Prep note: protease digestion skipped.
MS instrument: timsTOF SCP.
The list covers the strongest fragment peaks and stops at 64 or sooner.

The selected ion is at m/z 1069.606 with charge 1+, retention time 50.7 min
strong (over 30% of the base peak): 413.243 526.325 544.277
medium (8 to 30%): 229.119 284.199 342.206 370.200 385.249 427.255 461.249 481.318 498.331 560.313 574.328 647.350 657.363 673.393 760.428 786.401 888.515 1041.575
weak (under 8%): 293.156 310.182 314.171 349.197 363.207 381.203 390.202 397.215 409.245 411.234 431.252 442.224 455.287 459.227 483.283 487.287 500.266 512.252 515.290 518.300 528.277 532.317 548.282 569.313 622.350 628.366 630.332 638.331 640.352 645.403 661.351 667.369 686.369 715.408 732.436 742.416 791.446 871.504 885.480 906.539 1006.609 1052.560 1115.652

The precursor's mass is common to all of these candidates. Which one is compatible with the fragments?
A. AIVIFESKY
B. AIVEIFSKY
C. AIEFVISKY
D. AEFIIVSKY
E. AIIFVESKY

The peptide is AIVEIFSKY (B).

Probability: 99%
Identified fragments: y2 310.18; y3 397.22; y4 544.28; y5 657.36; y6 786.40; y7 885.48; b3 284.20; b4 413.24; b5 526.33; b6 673.39; b7 760.43; b8 888.52; y5-NH3 640.35; b7-H2O 742.42; b8-NH3 871.50; a4 385.25; a5 498.33; a6 645.40; a7 732.44; p-NH3 1052.56; internal VE 229.12; internal IVE 342.21; internal FSK 363.21; internal EIF 390.20; internal IVEI 455.29